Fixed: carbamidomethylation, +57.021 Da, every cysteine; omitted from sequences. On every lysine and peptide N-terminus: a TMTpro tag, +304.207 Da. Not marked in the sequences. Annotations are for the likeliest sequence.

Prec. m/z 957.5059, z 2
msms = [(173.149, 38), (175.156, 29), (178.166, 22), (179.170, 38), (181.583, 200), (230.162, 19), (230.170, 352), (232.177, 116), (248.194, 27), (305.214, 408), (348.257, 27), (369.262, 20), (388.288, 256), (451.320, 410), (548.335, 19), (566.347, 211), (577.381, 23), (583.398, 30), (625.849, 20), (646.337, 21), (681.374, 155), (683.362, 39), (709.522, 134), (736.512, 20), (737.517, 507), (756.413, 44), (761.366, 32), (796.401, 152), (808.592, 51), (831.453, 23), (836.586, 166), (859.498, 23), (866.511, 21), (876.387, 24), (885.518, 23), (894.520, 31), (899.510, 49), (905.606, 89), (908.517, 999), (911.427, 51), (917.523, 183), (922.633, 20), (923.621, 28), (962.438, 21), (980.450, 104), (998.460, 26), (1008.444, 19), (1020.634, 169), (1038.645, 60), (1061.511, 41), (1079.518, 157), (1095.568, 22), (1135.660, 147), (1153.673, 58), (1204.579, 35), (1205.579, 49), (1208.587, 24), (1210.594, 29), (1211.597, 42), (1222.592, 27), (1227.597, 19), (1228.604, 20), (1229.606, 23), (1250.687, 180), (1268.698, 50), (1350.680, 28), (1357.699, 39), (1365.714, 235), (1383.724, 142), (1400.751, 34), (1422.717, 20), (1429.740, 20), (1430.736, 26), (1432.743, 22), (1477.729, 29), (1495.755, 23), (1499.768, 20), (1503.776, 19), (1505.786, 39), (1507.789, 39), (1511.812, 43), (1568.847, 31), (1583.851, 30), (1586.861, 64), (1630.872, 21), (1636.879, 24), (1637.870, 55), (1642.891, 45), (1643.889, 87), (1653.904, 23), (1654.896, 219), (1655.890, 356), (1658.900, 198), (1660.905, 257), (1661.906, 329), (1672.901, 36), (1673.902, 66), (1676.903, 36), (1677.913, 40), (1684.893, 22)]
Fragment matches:
tag ion: 305.214
y1: 451.320
y2-H2O: 548.335
y2: 566.347
b6-H3PO4^2+: 625.849
y3: 681.374
b7-H3PO4^2+: 683.362
a1: 709.522
b1: 737.517
y4: 796.401
a2: 808.592
b2: 836.586
b3-H3PO4: 905.606
precursor-H3PO4^2+: 908.517
y5: 911.427
y6-H3PO4: 980.450
b4-H3PO4: 1020.634
y7-H3PO4: 1079.518
b5-H3PO4: 1135.660
b6-H3PO4: 1250.687
b7-H3PO4: 1365.714
Likeliest peptide: KVS(+79.97)DDDDK
Conf.: 0.99
Chemical formula: C60[13C]21H136N13[15N]6O30P | Calculated monoisotopic mass: 1912.9965 Da | Precursor error: +0.4 ppm | Explained intensity: 48% | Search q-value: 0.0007 | From protein: Serine/threonine-protein phosphatase (PF3D7_1018200, C6S3C9) | Order not shown by the fragments: none

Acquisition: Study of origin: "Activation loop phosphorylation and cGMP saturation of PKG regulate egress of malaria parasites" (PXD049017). The sample derives from Plasmodium falciparum 3D7. The study examines how stimulation loop phosphorylation (T695) and cGMP binding regulate the Plasmodium falciparum cGMP-dependent protein kinase PKG during egress. Schizonts from a PKG-GFP control line and rapamycin-treated T695A and T695E mutant lines were synchronised with compound 2, released for 15 minutes, and profiled by TMTpro 18-plex phosphoproteomics. All conditions are mixed in each run. Conditions of this sample: strain: 3D7; material: schizonts; treatment: compound 2 for 2 h then washout for 15 min; extract: phosphopeptides (SMOAC TiO2 and Fe-NTA), high pH reversed-phase fraction; tmt mix: PKG-GFP control, pkg T695A and pkg T695E lines (rapamycin treated), 3 biological x 2 technical replicates; fraction: 4. The peptides result from digestion with trypsin. Which instrument and fragmentation? Orbitrap Eclipse and HCD.